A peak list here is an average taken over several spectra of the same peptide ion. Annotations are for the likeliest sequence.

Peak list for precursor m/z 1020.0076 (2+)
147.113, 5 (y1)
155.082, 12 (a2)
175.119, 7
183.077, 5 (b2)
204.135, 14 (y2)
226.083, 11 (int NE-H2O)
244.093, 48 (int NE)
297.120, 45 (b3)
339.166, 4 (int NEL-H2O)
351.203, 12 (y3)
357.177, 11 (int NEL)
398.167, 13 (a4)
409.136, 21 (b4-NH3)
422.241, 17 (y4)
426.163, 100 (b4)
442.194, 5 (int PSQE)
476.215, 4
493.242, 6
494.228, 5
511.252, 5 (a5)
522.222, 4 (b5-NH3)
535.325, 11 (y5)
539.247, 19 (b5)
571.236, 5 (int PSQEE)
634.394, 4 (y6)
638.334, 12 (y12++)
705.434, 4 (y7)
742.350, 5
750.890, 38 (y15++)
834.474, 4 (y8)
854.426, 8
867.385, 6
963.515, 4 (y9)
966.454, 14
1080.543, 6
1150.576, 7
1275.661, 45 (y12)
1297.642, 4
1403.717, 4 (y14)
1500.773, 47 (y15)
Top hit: Q(pyro)ANELPGAPSQEEAVIAFGK
Confidence in the match: confident
Calculated monoisotopic mass: 2038.0007 Da | Explained intensity: 88% | Cleavages seen: 15 of 19 | Source protein: DNA-binding dual transcriptional regulator OmpR (ompR, P0AA16) | Residues: 123-142 | Species: Escherichia coli | Order not fixed by the main ion series: Q1-A2, G7-A8, P9-Q11

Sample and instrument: Organism(s): Escherichia coli. Precursors were fragmented using HCD.